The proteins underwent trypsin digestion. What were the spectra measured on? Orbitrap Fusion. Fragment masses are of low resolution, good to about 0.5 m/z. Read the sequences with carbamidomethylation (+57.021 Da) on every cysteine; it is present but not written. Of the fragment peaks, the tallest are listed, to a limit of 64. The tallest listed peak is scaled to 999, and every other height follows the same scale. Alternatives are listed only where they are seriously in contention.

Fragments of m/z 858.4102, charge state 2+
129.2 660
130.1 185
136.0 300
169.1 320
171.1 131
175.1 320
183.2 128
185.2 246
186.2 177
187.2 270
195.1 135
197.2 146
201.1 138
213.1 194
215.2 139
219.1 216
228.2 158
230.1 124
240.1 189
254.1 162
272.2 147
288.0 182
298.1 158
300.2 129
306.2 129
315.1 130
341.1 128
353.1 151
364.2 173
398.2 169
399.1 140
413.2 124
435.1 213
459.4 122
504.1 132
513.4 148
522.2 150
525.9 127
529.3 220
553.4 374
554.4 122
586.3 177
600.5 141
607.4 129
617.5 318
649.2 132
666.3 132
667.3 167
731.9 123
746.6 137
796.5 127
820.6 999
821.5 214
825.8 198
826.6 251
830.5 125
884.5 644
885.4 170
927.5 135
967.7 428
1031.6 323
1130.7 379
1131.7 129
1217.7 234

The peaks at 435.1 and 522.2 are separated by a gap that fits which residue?
The interval measures 87.1 and matches serine (S), residue mass 87.0.

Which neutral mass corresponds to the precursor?
1714.806 Da, from (m/z − 1.00728) × 2.

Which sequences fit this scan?
SEM(+15.99)ASYFPAVPM(+15.99)VVR
Probability: 99%

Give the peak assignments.
136.0 -> imm Y | 175.1 -> y1 | 364.2 -> b3 | 435.1 -> b4 | 504.1 -> b5-H2O | 522.2 -> b5 | 617.5 -> y5 | 667.3 -> b6-H2O | 884.5 -> y8 | 885.4 -> y8 M+1 | 1031.6 -> y9

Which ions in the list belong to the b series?
b3, b4 and b5.

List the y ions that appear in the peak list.
y1, y5, y8 and y9.